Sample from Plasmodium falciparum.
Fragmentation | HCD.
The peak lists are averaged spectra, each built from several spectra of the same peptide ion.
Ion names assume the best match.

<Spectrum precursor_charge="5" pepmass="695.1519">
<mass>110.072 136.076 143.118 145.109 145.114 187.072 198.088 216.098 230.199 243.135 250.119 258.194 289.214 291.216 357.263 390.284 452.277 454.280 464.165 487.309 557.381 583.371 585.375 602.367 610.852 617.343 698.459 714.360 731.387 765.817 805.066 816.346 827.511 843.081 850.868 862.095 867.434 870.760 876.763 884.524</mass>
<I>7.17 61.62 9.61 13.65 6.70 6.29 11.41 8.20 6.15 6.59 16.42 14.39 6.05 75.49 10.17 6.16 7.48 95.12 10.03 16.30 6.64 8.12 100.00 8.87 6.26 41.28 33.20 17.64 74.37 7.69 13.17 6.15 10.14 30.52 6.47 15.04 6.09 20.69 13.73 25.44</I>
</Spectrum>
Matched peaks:
ion	m/z
y1 +K(itraq4)	291.216
y2 +Y	454.280
y3 +Y	617.343
y4 +N	731.387
b1 +(itraq4)-I	258.194
b2 +V	357.263
b4 +EV	585.375
b5 +I	698.459
b7 +EG	884.524
b20^3	805.066
b21^3 +N	843.081
b22^3 +T	876.763
y4-NH3	714.360
a1	230.199
a4	557.381
internal-EG	187.072
internal-NT-H2O	198.088
internal-NT	216.098
internal-IE	243.135
imm. H	110.072
imm. Y	136.076
tag ion	145.109
Likeliest peptide: (itraq4)-IVEVIEGLSSSESHIRNEC(cam)ENTLNYYK(itraq4), 99%
Modified residues: an iTRAQ 4-plex tag on the N-terminus, carbamidomethylation on C19 and an iTRAQ 4-plex tag on K27; Chemical formula: C144[13C]6H239N39[15N]2O51S; Monoisotopic mass: 3470.7231 Da; Matched intensity: 79%